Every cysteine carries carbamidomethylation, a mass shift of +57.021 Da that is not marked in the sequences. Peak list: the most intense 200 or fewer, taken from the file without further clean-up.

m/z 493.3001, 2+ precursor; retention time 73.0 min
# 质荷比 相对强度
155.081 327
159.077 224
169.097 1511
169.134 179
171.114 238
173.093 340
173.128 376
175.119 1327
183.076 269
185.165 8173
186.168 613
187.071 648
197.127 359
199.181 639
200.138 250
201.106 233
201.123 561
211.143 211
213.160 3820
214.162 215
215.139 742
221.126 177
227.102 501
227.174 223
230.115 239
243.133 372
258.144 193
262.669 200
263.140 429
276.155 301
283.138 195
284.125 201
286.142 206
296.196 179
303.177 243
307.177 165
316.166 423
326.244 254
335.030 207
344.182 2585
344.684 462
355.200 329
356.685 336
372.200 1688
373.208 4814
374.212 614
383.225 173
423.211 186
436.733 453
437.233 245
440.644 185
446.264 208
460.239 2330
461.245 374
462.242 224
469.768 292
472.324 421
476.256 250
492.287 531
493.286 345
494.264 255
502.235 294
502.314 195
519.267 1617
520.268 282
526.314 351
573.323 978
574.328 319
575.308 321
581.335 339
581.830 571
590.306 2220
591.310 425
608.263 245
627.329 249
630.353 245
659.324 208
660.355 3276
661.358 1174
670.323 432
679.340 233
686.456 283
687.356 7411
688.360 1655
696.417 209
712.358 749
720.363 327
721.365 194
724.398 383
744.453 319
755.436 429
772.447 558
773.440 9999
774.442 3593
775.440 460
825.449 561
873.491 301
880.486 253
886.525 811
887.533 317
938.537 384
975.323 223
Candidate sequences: {"VILSISPEK": 0.99}
Chemical formula: C45H80N10O14 | Calculated monoisotopic mass: 984.5855 Da | Intensity explained: 53% | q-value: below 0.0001 | Protein match: Bifunctional protein FolD (folD, O67736) | Residues: 109-117 | Neutral mass: 984.586 Da | Stretches of unproven order: E8-K9
Peak labels: 173.13: int(LS-CO) | 185.17: a(2) | 186.17: a(2) isotope | 199.18: int(IL-CO) | 201.12: int(LS) | 213.16: b(2) | 214.16: b(2) isotope | 227.10: int(PE) | 227.17: int(IL) | 258.14: y(2)-H2O | 276.16: y(2) | 326.24: b(3) | 355.20: y(3)-H2O | 373.21: y(3) | 374.21: y(3) isotope | 460.24: y(4) | 461.25: y(4) isotope | 573.32: y(5) | 574.33: y(5) isotope | 660.36: y(6) | 661.36: y(6) isotope | 755.44: y(7)-H2O | 773.44: y(7) | 774.44: y(7) isotope | 775.44: y(7) 2nd isotope | 886.53: y(8) | 887.53: y(8) isotope

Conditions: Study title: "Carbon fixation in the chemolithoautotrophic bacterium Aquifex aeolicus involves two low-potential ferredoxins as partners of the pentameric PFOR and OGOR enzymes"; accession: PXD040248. Source species: Aquifex aeolicus. Sample details: strain: VF5; material: cells; medium: SME mineral medium with thiosulfate under H2/CO2; time: late exponential phase; extract: total protein extract (5% SDS), S-Trap digestion. The protein sample was treated with trypsin for digestion. Mass spectrometer Q Exactive, fragmentation HCD.